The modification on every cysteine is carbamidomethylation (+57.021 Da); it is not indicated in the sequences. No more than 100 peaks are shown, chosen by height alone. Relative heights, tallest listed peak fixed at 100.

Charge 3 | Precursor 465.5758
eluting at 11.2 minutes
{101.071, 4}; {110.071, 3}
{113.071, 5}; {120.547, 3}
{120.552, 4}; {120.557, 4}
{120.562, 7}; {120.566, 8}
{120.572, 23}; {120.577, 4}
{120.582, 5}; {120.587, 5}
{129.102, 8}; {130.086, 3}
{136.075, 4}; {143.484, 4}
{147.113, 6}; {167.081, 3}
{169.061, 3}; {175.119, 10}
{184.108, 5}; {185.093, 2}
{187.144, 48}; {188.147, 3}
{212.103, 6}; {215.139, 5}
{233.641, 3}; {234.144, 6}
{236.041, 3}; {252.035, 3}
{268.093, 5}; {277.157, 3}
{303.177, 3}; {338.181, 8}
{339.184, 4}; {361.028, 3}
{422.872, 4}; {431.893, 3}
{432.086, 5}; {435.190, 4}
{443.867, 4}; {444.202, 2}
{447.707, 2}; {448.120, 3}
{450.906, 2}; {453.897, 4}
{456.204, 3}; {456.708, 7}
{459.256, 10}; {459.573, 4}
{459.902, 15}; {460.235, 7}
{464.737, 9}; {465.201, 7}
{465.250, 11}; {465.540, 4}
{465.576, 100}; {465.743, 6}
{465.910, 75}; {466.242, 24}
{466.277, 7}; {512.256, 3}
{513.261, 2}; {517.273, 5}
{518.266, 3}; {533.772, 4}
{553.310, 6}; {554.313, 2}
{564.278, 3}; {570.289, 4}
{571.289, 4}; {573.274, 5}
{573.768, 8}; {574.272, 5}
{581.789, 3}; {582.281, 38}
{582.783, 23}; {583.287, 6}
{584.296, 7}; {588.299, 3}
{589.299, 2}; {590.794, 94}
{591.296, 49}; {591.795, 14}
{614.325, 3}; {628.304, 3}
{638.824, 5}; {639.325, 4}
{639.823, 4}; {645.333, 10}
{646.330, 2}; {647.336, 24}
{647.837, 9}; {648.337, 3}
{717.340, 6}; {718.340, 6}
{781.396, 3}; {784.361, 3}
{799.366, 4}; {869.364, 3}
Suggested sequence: TINRENNSKYR [99%]
Modifications: none
Molecular formula: C57H95N21O20
Monoisotopic mass: 1393.7062 Da
Mass error: -0.5 ppm
Intensity explained: 66%
Backbone bonds with an ion: 8 of 10
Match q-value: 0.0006
Source protein: Chromosome condensation protein dpy-27 (dpy-27, P48996)
Protein's organism: Caenorhabditis elegans
Order not shown by the fragments: R4-E5
What each peak is:
136.075  Imm-Y
175.119  y1
187.144  a2
188.147  a2 iso1
215.139  b2
233.641  y3 2+
277.157  y4 2+
338.181  y2
339.184  y2 iso1
431.893  y10 3+
456.708  b8-NH3 2+
459.573  p-H2O 3+
459.902  p-NH3 3+
460.235  p-NH3 3+ iso1
465.576  p 3+
465.910  p 3+ iso1
466.242  p 3+ iso2
533.772  y8 2+
553.310  y4
554.313  y4 iso1
581.789  y9-H2O 2+
582.281  y9-NH3 2+
582.783  y9-NH3 2+ iso1
583.287  y9-NH3 2+ iso2
590.794  y9 2+
591.296  y9 2+ iso1
591.795  y9 2+ iso2
614.325  b5
638.824  y10-NH3 2+
639.325  y10-NH3 2+ iso1
639.823  y10-NH3 2+ iso2
647.336  y10 2+
647.837  y10 2+ iso1
648.337  y10 2+ iso2
781.396  y6

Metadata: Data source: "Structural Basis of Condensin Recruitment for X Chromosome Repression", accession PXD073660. The sample derives from Caenorhabditis elegans. Recorded for this sample: treatment: BS3 cross-linking; dose: 0.5 mM BS3; extract: in-gel trypsin digest of cross-linked bands. Protein digestion was performed with trypsin. Instrument of acquisition: Orbitrap Ascend.